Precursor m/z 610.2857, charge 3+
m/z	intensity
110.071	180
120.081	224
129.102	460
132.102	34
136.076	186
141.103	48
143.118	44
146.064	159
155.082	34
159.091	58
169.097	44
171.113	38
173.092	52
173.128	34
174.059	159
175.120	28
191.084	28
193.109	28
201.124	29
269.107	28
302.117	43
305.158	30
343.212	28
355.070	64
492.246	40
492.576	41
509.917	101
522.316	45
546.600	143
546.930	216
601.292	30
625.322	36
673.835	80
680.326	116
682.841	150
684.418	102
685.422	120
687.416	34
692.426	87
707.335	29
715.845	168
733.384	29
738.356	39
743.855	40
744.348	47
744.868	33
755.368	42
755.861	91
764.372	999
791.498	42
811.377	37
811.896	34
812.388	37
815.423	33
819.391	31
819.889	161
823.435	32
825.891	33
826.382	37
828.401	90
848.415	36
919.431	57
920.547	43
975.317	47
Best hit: [Acetyl]-MQPASAKWYDRRDY - fairly confident
Modified residues: acetylation on the N-terminus
Calculated monoisotopic mass: 1827.8363 Da
Precursor error: -0.5 ppm
Matched intensity: 46%
Bond coverage: 6 of 13
From protein: Prostaglandin E synthase 3 (PTGES3, Q15185)
Position in protein: 1-14
Species: Homo sapiens
Peak annotations: 305.158: y4^2; 601.292: y8^2; 680.326: y10^2; 715.845: y11^2; 764.372: y12^2; 509.917: y12^3; 828.401: y13^2; 174.059: b1; 302.117: b2; 707.335: y11-NH3^2; 755.368: y12-H2O^2; 755.861: y12-NH3^2; 819.391: y13-H2O^2; 819.889: y13-NH3^2; 738.356: b7-H2O; 146.064: a1; 141.103: internal PA-CO; 169.097: internal PA; 136.076: imm. Y; 159.091: imm. W

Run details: Species listed for the study: Escherichia coli and Homo sapiens. Sample details: strain: A549; material: cells. A protease was not used on the sample before the peptides were measured. These are HCD spectra acquired on Orbitrap Exploris 480.